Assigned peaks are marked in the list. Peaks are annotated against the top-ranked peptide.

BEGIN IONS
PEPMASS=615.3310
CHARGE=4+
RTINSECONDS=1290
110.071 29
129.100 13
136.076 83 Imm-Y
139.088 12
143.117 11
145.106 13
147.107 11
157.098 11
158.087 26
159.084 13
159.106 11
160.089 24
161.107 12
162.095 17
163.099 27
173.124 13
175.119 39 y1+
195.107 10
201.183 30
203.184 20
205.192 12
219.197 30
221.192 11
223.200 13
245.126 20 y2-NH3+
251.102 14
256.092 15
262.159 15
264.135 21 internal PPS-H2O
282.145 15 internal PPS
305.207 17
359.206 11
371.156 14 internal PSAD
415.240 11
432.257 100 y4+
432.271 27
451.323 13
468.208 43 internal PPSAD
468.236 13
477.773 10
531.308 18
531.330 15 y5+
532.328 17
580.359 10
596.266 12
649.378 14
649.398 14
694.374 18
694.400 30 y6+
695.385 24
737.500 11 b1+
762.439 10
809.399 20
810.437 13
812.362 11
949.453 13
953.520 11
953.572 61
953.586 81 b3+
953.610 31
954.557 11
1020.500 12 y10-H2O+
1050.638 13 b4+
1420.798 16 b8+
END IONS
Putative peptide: (itraq8)-K(itraq8)TDPPSADAGTDYVGISR
Probability correct: 0.90
Modified residues: an iTRAQ 8-plex tag on the N-terminus and an iTRAQ 8-plex tag on K1
Elemental formula: C92[13C]14H172N28[15N]2O36
Theoretical neutral mass: 2457.2961 Da
Cleavages seen: 8 of 17
Source protein: Calx-beta domain-containing protein (FREM2, A0ABI7Y1K3)
Position in protein: 2052-2069
Organism: Felis catus
Measured neutral mass: 2457.295 Da

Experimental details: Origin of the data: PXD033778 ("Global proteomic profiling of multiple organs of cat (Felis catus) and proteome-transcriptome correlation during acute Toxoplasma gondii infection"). The sample derives from Felis catus. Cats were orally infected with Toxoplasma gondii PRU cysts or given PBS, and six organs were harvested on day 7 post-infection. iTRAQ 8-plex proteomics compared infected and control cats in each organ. Experimental condition: time: 7 days post-infection. Enzymatic digestion was performed using trypsin. Spectra from TripleTOF 5600.